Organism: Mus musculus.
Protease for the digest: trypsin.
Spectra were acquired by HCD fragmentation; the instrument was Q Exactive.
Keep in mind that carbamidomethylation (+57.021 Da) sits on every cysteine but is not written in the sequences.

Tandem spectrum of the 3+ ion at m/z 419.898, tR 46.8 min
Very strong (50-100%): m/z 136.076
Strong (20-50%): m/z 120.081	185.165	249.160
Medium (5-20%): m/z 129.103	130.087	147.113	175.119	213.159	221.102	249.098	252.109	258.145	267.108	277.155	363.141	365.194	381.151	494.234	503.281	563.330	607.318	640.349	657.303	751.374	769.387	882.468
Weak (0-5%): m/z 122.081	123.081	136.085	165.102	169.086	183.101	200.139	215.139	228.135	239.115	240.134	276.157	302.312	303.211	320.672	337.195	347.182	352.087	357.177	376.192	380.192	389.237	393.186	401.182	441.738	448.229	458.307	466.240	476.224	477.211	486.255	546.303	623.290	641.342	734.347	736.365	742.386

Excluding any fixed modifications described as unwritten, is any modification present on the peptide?
No modifications to list.

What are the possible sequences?
VLYLEHNLEK, 99%

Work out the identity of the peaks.
- y1-H2O, 129.103
- y1-NH3, 130.087
- immonium Y, 136.076
- y1, 147.113
- a2, 185.165
- internal NL-CO, 200.139
- b2, 213.159
- internal NL, 228.135
- internal EH-CO, 239.115
- internal EH-H2O, 249.098
- internal LY-CO, 249.160
- internal HN, 252.109
- y2-H2O, 258.145
- internal EH, 267.108
- y2, 276.157
- internal LY, 277.155
- y5++, 320.672
- internal NLE, 357.177
- internal EHN-H2O, 363.141
- internal HNL, 365.194
- y6-H2O++, 376.192
- internal LEH, 380.192
- internal EHN, 381.151
- y3, 389.237
- y7++, 441.738
- y4-NH3, 486.255
- internal LEHN, 494.234
- y4, 503.281
- y5, 640.349
- y6-H2O, 751.374
- y6, 769.387
- y7, 882.468